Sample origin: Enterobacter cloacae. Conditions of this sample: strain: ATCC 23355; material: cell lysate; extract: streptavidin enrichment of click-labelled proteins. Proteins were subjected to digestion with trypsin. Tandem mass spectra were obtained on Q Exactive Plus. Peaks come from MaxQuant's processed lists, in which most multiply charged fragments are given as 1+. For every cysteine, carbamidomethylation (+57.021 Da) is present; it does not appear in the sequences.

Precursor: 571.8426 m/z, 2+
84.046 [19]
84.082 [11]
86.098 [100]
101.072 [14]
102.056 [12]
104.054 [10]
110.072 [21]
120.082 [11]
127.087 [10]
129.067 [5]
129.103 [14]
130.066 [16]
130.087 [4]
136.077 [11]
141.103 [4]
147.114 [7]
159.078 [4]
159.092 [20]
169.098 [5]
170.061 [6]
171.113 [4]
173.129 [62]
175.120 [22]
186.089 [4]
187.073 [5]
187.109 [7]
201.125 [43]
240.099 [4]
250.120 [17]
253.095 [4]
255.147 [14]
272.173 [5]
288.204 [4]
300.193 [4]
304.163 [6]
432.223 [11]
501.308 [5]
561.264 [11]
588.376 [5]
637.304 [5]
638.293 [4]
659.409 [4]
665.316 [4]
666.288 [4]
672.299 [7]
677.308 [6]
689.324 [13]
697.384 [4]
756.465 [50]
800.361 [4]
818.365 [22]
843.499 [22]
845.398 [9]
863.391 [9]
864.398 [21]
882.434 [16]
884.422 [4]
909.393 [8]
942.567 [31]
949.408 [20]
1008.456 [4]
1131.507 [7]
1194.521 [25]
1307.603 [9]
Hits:
1. TVVSPAAGTIVK	99%
PTMs: none | Chemical formula: C51H91N13O16 | Monoisotopic mass: 1141.6707 Da | Precursor mass error: -0.0 ppm | Share of listed intensity explained: 42% | Neutral mass: 1141.671 Da
Marked peaks: y1 (147.114), y6 (588.376), y7 (659.409), y8 (756.465), y9 (843.499), y10 (942.567), b2 (201.125), b3 (300.193), y1-H2O (129.103), y1-NH3 (130.087), a2 (173.129), Imm-K-NH3 (84.082), Imm-L/I (86.098)